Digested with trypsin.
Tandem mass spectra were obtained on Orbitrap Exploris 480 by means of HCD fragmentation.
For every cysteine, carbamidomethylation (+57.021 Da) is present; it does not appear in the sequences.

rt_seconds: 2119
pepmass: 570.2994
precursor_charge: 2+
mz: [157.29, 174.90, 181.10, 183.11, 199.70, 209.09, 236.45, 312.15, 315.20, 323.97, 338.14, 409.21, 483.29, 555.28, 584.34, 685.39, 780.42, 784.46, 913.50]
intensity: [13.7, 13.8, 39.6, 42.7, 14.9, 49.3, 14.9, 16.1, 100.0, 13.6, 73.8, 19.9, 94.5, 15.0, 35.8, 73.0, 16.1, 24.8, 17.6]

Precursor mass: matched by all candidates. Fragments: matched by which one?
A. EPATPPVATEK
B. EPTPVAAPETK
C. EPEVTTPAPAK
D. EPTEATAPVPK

(C)

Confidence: high
What each peak is:
m/z 315.20: y3
m/z 483.29: y5
m/z 584.34: y6
m/z 685.39: y7
m/z 784.46: y8
m/z 913.50: y9
m/z 209.09: b2-H2O
m/z 338.14: b3-H2O